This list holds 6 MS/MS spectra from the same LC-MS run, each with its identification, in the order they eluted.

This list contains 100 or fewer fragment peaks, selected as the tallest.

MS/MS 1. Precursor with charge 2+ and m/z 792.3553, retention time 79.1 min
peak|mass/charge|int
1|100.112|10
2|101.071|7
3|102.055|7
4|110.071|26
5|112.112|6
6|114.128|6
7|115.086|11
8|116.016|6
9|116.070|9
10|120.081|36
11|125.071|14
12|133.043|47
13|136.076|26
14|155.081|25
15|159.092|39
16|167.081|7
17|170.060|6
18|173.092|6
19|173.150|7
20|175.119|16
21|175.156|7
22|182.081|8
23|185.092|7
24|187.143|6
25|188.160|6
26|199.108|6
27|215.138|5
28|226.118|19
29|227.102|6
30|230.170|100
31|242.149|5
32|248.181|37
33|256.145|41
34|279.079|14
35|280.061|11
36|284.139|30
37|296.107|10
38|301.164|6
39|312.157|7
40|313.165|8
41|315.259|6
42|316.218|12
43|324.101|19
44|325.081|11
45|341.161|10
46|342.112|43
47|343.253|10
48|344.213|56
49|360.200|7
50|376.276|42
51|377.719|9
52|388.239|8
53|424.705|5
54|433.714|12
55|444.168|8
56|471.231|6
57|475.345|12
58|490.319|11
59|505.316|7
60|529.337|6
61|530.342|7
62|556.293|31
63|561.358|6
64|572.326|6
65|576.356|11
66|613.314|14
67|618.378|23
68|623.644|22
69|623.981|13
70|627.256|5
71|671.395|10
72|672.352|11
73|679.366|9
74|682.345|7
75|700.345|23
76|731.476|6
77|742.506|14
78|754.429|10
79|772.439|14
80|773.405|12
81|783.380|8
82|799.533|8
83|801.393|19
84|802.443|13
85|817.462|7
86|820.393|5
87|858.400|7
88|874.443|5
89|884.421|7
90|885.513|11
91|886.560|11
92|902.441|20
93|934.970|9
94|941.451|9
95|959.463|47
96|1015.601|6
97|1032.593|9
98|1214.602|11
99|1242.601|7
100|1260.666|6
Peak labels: 182.081 y1 +Y; 342.112 y2 +C[Carbamidomethyl]; 344.213 b1 +[TMT6plex]-N; 556.293 b3 +PD; 613.314 b4 +G; 700.345 b5 +S; 801.393 b6 +T; 902.441 b7 +T; 959.463 b8 +G; 1242.601 b10 +PW; 324.101 y2-H2O; 783.380 b6-H2O; 941.451 b8-H2O; 316.218 a1; 672.352 a5; 874.443 a7; 1214.602 a10; 341.161 int(GPW); 444.168 int(PWC[Carbamidomethyl]); 133.043 C(cam) immonium; 136.076 Y immonium; 159.092 W immonium; 230.170 cleaved tag
Sequence: [TMT6plex]-NPDGSTTGPWC[Carbamidomethyl]Y
Confidence: confident
Other candidates: none in contention

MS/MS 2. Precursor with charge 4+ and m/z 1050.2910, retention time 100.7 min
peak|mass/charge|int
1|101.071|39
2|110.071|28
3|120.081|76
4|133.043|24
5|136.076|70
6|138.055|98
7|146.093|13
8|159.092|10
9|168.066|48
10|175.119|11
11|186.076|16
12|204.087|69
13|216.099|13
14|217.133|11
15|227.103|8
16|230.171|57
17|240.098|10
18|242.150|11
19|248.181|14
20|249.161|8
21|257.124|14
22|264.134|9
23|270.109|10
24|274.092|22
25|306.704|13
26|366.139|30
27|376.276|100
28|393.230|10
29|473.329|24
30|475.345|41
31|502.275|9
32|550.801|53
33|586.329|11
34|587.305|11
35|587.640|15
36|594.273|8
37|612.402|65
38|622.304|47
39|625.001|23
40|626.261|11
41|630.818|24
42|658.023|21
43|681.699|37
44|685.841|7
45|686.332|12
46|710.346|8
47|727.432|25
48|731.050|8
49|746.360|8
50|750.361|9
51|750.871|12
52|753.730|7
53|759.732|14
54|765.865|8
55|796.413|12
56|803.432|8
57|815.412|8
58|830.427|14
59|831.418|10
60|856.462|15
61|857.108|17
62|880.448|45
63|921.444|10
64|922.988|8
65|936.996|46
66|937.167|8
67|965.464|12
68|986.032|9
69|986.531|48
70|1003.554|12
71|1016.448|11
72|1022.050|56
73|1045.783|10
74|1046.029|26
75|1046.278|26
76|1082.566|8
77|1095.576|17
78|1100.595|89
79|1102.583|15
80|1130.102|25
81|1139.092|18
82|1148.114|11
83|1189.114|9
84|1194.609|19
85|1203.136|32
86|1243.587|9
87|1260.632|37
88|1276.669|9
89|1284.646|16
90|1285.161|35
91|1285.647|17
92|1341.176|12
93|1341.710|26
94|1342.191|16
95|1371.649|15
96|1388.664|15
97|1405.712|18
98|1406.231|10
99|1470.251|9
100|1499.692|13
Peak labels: 376.276 y1 +K[TMT6plex]; 475.345 y2 +V; 612.402 y3 +H; 306.704 y3 2+; 727.432 y4 +D; 856.462 y5 +E; 1003.554 y6 +F; 502.275 y6 2+; 1100.595 y7 +P; 550.801 y7 2+; 1260.632 y8 +C[Carbamidomethyl]; 630.818 y8 2+; 1388.664 y9 +Q; 815.412 y11 2+ +LQ; 393.230 b1 +[TMT6plex]-Y; 622.304 b3 +ND; 921.444 b6 +LGE; 594.273 b8 2+ +EH; 880.448 b13 2+; 587.305 b13 3+; 936.996 b14 2+ +L; 625.001 b14 3+; 986.531 b15 2+ +V; 658.023 b15 3+; 1022.050 b16 2+ +A; 681.699 b16 3+; 1095.576 b17 2+ +F; 1139.092 b18 2+ +S; 759.732 b18 3+; 1203.136 b19 2+ +Q; 1284.646 b20 2+ +Y; 1341.176 b21 2+ +L; 937.167 b22 3+ +Q; 1082.566 y7-H2O; 1243.587 y8-NH3; 1371.649 y9-NH3; 685.841 y9-H2O 2+; 686.332 y9-NH3 2+; 1499.692 y10-NH3; 750.361 y10-NH3 2+; 765.865 b11-NH3 2+; 1130.102 b18-H2O 2+; 1194.609 b19-NH3 2+; 1045.783 precursor-NH3 4+; 216.099 int(SQ); 242.150 int(LQ); 257.124 int(QQ); 626.261 int(PFEDH); 101.071 Q immonium; 110.071 H immonium; 120.081 F immonium; 133.043 C(cam) immonium; 136.076 Y immonium; 230.171 cleaved tag; 587.640 b13 3+ iso1; 1046.029 precursor-NH3 4+ iso1; 1046.278 precursor-NH3 4+ iso2
Sequence: [TMT6plex]-YNDLGEEHFRGLVLVAFSQYLQQC[Carbamidomethyl]PFEDHVK[TMT6plex] with an M+1 precursor
Confidence: probable
Other candidates: none in contention

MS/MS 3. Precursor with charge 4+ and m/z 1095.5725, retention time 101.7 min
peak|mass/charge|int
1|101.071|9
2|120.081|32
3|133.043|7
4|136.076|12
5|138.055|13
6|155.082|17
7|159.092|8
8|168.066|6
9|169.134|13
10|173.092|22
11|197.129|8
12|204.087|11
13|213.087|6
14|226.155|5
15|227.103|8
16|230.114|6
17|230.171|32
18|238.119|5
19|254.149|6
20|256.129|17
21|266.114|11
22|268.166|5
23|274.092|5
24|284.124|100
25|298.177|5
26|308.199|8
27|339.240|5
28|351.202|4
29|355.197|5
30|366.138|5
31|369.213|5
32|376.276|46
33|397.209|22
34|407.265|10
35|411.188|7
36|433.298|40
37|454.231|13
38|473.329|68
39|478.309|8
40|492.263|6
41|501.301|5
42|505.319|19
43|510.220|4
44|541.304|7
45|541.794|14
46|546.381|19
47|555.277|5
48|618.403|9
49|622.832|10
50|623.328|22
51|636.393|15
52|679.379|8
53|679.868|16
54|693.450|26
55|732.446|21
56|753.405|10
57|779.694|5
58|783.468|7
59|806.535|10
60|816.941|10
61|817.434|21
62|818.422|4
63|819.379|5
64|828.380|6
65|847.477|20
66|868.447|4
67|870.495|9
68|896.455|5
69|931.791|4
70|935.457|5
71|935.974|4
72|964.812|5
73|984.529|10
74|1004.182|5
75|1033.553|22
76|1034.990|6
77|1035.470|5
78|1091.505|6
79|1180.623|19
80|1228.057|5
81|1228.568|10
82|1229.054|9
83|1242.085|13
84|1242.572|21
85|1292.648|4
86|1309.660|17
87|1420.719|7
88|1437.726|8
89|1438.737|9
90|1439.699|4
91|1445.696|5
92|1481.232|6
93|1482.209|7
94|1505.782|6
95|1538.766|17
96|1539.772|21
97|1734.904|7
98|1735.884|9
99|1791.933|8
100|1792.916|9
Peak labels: 376.276 y1 +K[TMT6plex]; 473.329 y2 +P; 636.393 y3 +Y; 783.468 y4 +F; 870.495 y5 +S; 984.529 y6 +N; 1437.726 y24 2+; 501.301 b2 +[TMT6plex]-RN[Deamidated]; 492.263 b7 2+; 541.794 b8 2+ +V; 623.328 b9 2+ +Y; 679.868 b10 2+ +L; 1505.782 b11 +F; 753.405 b11 2+; 817.434 b12 2+ +Q; 268.166 int(PAV); 454.231 int(PDQL); 101.071 Q immonium; 120.081 F immonium; 133.043 C(cam) immonium; 136.076 Y immonium; 230.171 cleaved tag
Sequence: [TMT6plex]-RN[Deamidated]DAQPAVYLFQPSPDQLHTGSASVVC[Carbamidomethyl]LLNSFYPK[TMT6plex]
Confidence: probable
Other candidates: none in contention

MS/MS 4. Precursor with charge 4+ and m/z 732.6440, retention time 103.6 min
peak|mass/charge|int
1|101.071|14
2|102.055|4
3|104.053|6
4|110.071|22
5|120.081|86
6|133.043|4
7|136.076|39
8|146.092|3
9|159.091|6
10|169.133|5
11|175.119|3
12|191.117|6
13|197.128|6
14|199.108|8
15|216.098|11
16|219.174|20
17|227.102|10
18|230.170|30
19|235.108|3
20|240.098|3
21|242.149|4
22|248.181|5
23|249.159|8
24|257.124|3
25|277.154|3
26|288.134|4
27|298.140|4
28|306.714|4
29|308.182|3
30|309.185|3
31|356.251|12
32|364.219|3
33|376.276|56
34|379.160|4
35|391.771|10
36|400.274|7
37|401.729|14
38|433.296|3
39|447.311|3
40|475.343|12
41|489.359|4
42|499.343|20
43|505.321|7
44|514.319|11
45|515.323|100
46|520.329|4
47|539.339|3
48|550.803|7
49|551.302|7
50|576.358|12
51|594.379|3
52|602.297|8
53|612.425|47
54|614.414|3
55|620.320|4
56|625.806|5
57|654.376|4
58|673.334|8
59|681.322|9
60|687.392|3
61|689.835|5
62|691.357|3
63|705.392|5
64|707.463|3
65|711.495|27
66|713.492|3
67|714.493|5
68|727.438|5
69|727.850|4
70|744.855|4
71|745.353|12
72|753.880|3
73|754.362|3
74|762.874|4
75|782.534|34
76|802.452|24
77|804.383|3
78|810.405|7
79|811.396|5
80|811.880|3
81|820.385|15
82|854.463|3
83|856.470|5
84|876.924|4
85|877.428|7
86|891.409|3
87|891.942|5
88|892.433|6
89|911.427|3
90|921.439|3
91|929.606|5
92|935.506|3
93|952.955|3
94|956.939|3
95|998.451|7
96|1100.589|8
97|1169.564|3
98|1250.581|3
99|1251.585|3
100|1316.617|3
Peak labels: 376.276 y1 +K[TMT6plex]; 475.343 y2 +V; 727.438 y4 +DH; 364.219 y4 2+; 856.470 y5 +E; 1100.589 y7 +PF; 550.803 y7 2+; 1251.585 y8 +C[Trioxidation]; 754.362 y10 2+ +QQ; 892.433 y12 2+ +YL; 810.405 y18 3+; 400.274 b2 +[TMT6plex]-GL; 499.343 b3 +V; 612.425 b4 +L; 711.495 b5 +V; 782.534 b6 +A; 929.606 b7 +F; 681.322 y9-H2O 2+; 745.353 y10-H2O 2+; 216.098 int(SQ); 235.108 int(FS); 242.149 int(LQ); 249.159 int(YL-CO); 257.124 int(QQ); 277.154 int(YL); 379.160 int(SQY); 101.071 Q immonium; 102.055 E immonium; 110.071 H immonium; 120.081 F immonium; 136.076 Y immonium; 230.170 cleaved tag; 551.302 y7 2+ iso1
Sequence: [TMT6plex]-GLVLVAFSQYLQQC[Trioxidation]PFEDHVK[TMT6plex]
Confidence: probable
Other candidates: none in contention

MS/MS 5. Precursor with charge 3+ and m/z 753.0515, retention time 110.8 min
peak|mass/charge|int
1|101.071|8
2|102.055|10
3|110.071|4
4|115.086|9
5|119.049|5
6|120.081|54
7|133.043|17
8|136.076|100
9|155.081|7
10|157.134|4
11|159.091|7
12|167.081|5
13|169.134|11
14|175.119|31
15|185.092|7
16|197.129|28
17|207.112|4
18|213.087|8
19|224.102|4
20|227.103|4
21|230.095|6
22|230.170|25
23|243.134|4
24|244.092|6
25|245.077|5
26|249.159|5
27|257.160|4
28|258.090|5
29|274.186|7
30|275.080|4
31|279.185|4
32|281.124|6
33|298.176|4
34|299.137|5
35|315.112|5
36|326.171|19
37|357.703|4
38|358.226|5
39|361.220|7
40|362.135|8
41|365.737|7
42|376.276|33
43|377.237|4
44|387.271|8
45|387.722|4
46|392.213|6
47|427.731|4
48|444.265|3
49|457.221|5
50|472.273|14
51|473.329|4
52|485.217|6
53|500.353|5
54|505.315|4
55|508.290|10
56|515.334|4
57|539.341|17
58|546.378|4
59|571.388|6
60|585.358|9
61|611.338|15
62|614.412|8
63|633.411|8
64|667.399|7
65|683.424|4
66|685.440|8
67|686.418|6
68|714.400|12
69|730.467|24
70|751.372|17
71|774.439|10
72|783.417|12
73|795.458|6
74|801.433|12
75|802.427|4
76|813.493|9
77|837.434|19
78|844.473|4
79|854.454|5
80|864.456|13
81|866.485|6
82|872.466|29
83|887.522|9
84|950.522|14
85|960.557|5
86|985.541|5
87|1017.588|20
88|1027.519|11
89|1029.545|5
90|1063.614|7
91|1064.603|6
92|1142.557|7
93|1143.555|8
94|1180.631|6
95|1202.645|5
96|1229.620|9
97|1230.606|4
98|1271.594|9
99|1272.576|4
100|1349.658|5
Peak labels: 175.119 y1 +R; 274.186 y2 +V; 361.220 y3 +S; 508.290 y4 +F; 751.372 y6 +NE; 864.456 y7 +I; 1027.519 y8 +Y; 1142.557 y9 +D; 1271.594 y10 +E; 358.226 b1 +[TMT6plex]-Q; 472.273 b2 +N; 585.358 b3 +L; 714.400 b4 +E; 801.433 b5 +S; 872.466 b6 +A; 985.541 b7 +I; 1229.620 b9 +ED; 257.160 y2-NH3; 783.417 b5-H2O; 854.454 b6-H2O; 844.473 a6; 101.071 Q immonium; 102.055 E immonium; 120.081 F immonium; 136.076 Y immonium; 230.170 cleaved tag; 1143.555 y9 iso1
Sequence: [TMT6plex]-QNLESAIEDYINEFSVR with an M+1 precursor
Confidence: confident
Other candidates: none in contention

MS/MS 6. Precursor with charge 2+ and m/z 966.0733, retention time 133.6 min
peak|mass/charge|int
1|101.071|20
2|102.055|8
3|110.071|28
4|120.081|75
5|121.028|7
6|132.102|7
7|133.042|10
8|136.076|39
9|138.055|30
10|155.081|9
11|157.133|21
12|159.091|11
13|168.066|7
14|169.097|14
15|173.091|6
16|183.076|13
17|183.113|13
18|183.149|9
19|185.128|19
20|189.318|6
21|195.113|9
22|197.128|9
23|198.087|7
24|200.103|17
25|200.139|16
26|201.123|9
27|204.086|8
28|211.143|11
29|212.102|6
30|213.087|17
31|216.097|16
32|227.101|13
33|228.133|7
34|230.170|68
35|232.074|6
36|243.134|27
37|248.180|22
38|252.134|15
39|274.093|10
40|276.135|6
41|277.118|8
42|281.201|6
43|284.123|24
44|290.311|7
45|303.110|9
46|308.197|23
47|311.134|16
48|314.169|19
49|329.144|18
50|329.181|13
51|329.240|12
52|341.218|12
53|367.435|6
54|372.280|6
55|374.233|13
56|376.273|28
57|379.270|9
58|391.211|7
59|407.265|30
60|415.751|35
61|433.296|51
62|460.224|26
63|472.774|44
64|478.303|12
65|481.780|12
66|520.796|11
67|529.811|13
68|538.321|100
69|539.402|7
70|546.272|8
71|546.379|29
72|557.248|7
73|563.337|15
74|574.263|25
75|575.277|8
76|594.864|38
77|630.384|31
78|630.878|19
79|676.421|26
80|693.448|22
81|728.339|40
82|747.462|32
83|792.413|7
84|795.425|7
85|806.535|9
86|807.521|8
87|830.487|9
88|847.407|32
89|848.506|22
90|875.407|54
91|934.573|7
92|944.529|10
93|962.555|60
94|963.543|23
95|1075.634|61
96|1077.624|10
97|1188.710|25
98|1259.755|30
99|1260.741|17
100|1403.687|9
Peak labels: 132.102 y1 +L; 329.240 b1 +[TMT6plex]-V; 563.337 b3 +FS; 676.421 b4 +L; 747.462 b5 +A; 848.506 b6 +T; 962.555 b7 +N; 1075.634 b8 +L; 1188.710 b9 +I; 1259.755 b10 +A; 341.218 y3-H2O; 830.487 b6-H2O; 944.529 b7-H2O; 101.071 Q immonium; 102.055 E immonium; 120.081 F immonium; 230.170 cleaved tag
Sequence: [TMT6plex]-VFSLATNLIAIEAQVL
Confidence: confident
Other candidates: none in contention

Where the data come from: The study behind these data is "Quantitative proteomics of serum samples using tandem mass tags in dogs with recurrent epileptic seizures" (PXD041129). Taxonomy: Canis lupus. Conditions of this sample: material: serum. Proteolysis was carried out with trypsin. Acquired on Q Exactive.